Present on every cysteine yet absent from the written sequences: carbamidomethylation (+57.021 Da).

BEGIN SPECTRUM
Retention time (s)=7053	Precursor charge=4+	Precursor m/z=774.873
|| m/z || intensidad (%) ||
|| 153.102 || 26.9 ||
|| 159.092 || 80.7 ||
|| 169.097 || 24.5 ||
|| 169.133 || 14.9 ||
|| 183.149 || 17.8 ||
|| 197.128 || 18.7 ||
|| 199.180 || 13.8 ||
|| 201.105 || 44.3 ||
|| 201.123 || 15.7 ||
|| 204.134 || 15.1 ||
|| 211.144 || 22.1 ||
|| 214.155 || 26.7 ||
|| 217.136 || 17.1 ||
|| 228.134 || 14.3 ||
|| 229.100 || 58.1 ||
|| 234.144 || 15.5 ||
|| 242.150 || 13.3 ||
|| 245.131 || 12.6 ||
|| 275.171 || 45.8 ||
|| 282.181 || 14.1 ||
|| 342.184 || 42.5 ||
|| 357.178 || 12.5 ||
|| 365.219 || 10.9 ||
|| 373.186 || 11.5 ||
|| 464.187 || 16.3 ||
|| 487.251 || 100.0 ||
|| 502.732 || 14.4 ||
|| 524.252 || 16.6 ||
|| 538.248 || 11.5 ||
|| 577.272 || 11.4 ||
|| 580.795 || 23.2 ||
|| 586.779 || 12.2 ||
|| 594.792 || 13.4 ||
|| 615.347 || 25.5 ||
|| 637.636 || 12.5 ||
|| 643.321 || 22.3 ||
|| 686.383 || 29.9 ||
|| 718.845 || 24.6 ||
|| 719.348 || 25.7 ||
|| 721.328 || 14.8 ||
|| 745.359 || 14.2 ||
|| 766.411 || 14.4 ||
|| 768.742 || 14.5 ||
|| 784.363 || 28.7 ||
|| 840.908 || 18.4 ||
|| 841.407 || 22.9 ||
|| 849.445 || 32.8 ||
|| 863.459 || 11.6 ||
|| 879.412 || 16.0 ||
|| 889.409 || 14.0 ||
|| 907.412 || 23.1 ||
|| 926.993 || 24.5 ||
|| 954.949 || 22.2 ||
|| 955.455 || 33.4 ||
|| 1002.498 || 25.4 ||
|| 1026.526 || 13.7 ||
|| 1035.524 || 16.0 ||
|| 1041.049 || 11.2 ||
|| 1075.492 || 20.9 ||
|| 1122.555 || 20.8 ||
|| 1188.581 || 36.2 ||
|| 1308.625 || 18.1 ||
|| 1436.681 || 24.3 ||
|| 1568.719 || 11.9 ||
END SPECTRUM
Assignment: IPAPGGHDLSGWPMLMGAGESWYAKPDAGK - near certain, 99%
Mods: none
Molecular formula: C140H206N36O40S2
Order not fixed by the main ion series: I1-P2, P4-D8, L9-G11, G17-A18, G19-E20, P26-D27, G29-K30
Peak identities: 487.251 -> y5, 159.092 -> imm W, 229.100 -> int(PM), 275.171 -> y3, 201.105 -> int(PM-CO), 342.184 -> int(PML), 1188.581 -> b12, 955.455 -> y18++ isotope, 849.445 -> y8, 686.383 -> y7, 784.363 -> y15++, 719.348 -> y14++ isotope, 615.347 -> y6, 1002.498 -> b11, 718.845 -> y14++, 169.097 -> int(PA), 1436.681 -> y14, 841.407 -> y16++ isotope, 643.321 -> b13++, 954.949 -> y18++, 211.144 -> b2, 1122.555 -> y10, 840.908 -> y16++, 1308.625 -> y12, 183.149 -> a2, 217.136 -> int(ML-CO), 464.187 -> int(PGGHD), 1035.524 -> y9, 201.123 -> int(LS), 204.134 -> y2, 745.359 -> b8, 282.181 -> b3, 594.792 -> b12++, 245.131 -> int(ML), 373.186 -> b8++, 577.272 -> int(PGGHDL)

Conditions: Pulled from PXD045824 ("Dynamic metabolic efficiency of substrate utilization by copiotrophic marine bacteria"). Species listed for the study: Alteromonas macleodii and Ruegeria pomeroyi DSS-3. Recorded for this sample: strain: DSS-3; material: cells; medium: glucose + acetate. Proteins were subjected to digestion with trypsin. Spectra were acquired on Orbitrap Fusion.